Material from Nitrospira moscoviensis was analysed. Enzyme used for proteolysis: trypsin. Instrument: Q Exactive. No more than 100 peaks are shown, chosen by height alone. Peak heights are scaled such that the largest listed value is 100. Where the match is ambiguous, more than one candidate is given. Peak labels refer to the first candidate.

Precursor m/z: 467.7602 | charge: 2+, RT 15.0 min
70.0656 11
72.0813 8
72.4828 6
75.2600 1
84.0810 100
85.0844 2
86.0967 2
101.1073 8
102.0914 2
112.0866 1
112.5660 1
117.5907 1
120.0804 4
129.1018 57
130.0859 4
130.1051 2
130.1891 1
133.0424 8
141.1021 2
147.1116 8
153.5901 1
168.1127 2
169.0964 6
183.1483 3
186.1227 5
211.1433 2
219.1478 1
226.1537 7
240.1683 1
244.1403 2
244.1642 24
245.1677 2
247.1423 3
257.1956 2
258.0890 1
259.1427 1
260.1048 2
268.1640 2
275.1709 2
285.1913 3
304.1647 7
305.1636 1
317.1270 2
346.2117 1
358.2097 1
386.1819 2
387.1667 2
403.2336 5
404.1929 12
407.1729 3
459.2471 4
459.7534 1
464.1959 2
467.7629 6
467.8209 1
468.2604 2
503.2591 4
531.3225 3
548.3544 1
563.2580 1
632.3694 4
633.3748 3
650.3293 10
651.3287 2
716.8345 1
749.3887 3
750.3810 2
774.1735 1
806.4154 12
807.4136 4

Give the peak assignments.
y1+ 147.1116
y2+ 244.1642
y3+ 404.1929
y4+ 503.2591
y5+ 650.3293
y6+ 749.3887
y7+ 806.4154
b2+ 186.1227
b3+ 285.1913
b5+ 531.3225
y1-H2O+ 129.1018
y1-NH3+ 130.0859
y2-H2O+ 226.1537
y3-H2O+ 386.1819
y3-NH3+ 387.1667
b2-H2O+ 168.1127
b2-NH3+ 169.0964
b3-NH3+ 268.1640
a1+ 101.1073
a3+ 257.1956
parent-NH3++ 459.2471
internal-GVF 304.1647
internal-VFV 346.2117
internal-GVFV 403.2336
internal-FVC(cam) 407.1729
imm(P) 70.0656
imm(V) 72.0813
imm(K-NH3) 84.0810
imm(F) 120.0804
imm(C(cam)) 133.0424
imm(K-NH3) iso1 85.0844
y1-H2O+ iso1 130.1051
y2+ iso1 245.1677
parent-NH3++ iso1 459.7534
y5+ iso1 651.3287
y7+ iso1 807.4136

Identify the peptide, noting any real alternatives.
KGVFVC(cam)PK
Confidence: near certain

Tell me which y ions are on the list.
y1, y2, y3, y4, y5, y6 and y7.

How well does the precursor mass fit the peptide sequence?
The calculated value is m/z 467.7626, and the resulting error is -5.1 ppm.